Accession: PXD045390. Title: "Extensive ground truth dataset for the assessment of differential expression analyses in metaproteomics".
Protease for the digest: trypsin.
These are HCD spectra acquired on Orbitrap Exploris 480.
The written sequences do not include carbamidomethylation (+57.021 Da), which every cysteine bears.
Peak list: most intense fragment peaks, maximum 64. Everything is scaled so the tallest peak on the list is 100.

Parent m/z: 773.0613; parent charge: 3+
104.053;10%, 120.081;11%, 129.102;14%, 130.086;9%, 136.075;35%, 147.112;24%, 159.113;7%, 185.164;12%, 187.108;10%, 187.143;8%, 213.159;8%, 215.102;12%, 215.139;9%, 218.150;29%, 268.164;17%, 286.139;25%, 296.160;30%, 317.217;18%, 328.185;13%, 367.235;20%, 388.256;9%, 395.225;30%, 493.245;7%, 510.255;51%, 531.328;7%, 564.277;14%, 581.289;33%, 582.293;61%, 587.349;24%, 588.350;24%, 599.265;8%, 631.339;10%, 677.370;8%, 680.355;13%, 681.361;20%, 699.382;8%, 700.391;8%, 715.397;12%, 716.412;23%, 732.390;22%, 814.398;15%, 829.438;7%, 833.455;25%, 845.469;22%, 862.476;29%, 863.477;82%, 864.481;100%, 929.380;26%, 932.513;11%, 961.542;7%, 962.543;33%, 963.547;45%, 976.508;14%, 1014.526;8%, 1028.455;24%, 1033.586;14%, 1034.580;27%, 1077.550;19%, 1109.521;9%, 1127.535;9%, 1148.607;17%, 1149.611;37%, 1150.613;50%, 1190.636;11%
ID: TPDDAVSGADVVITMLTNAEAVK
Estimated confidence: 0.98
Alternative assignments: none
Modifications: none
Elemental formula: C98H165N25O37S
Calculated monoisotopic mass: 2316.1519 Da
Error: +4.4 ppm
Intensity explained: 20%
Neutral mass: 2316.162 Da
Order taken from the database: T1-V6, S7-D10, N18-E20, A21-V22
Interpreted peaks:
104.053;10% immonium M, 120.081;11% none, 129.102;14% y1-H2O, 130.086;9% y1-NH3, 136.075;35% none, 147.112;24% y1, 159.113;7% y3++, 185.164;12% none, 187.108;10% none, 187.143;8% none, 213.159;8% none, 215.102;12% none, 215.139;9% none, 218.150;29% none, 268.164;17% none, 286.139;25% a3, 296.160;30% none, 317.217;18% y3, 328.185;13% none, 367.235;20% none, 388.256;9% none, 395.225;30% none, 493.245;7% none, 510.255;51% none, 531.328;7% none, 564.277;14% none, 581.289;33% none, 582.293;61% none, 587.349;24% none, 588.350;24% none, 599.265;8% b6, 631.339;10% y6, 677.370;8% none, 680.355;13% none, 681.361;20% none, 699.382;8% none, 700.391;8% none, 715.397;12% none, 716.412;23% none, 732.390;22% y7, 814.398;15% none, 829.438;7% none, 833.455;25% none, 845.469;22% y8, 862.476;29% none, 863.477;82% none, 864.481;100% none, 929.380;26% b10, 932.513;11% none, 961.542;7% none, 962.543;33% none, 963.547;45% none, 976.508;14% y9, 1014.526;8% none, 1028.455;24% b11, 1033.586;14% none, 1034.580;27% none, 1077.550;19% y10, 1109.521;9% none, 1127.535;9% none, 1148.607;17% none, 1149.611;37% none, 1150.613;50% none, 1190.636;11% y11